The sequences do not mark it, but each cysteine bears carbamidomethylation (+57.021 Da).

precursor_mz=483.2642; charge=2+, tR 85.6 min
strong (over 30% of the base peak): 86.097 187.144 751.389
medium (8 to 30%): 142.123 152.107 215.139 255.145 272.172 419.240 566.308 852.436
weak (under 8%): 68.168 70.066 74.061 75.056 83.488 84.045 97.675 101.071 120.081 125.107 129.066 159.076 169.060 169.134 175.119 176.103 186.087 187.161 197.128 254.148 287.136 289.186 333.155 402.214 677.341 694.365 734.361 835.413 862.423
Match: LTGQFFPR (secure)
Molecular formula: C46H68N12O11
Error: +0.8 ppm
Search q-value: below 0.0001
Protein match: LIM zinc-binding domain-containing protein (LtaPh_3003400, A0A640KMA2)
Position in protein: 200-207
Annotation: {"175.12": "y1+", "272.17": "y2+", "419.24": "y3+", "566.31": "y4+", "751.39": "y6+", "852.44": "y7+", "215.14": "b2+", "255.15": "y2-NH3+", "402.21": "y3-NH3+", "734.36": "y6-NH3+", "835.41": "y7-NH3+", "197.13": "b2-H2O+", "254.15": "b3-H2O+", "187.14": "a2+", "159.08": "int. TG", "186.09": "int. GQ", "287.14": "int. TGQ", "333.16": "int. GQF", "70.07": "Imm-P", "74.06": "Imm-T", "84.05": "Imm-Q-NH3", "86.10": "Imm-L/I", "101.07": "Imm-Q", "120.08": "Imm-F"}

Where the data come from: The study's record names Leishmania tarentolae and Trypanosoma cruzi cruzi. Protease for the digest: trypsin. The peptide ions were fragmented by HCD; the mass spectrometer was Q Exactive.